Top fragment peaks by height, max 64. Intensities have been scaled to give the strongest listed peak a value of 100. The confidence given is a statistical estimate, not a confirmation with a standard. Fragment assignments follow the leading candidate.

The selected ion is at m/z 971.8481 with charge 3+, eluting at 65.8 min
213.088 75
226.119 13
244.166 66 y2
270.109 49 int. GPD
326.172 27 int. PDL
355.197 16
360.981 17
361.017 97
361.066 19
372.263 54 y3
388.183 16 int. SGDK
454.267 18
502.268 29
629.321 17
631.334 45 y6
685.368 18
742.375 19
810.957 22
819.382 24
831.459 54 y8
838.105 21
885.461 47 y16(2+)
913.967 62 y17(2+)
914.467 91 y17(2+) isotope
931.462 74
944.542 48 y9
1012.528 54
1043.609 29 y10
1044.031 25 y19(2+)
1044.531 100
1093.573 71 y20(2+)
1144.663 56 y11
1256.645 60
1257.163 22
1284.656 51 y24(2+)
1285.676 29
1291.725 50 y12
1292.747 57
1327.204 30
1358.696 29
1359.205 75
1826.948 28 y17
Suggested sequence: VVFGPDLVM(+15.99)LGPDEHFTVLSLSGDKPK (near certain)
Calculated mass: 2912.4994 Da
Matched intensity: 48%
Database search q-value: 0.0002
Protein match: Major vault protein alpha (mvpA, P34118)
Location: 465-491
Precursor neutral mass: 2912.522 Da
Residues the ladder does not order: V1-F3, G4-L7, M9-L10, P12-H15, S20-L21, S22-D24, P26-K27

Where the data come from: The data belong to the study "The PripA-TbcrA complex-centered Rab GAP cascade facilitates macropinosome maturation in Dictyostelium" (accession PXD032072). Taxonomy: Dictyostelium discoideum. Proteins were cut into peptides with trypsin. Spectra were recorded on Q Exactive using HCD fragmentation.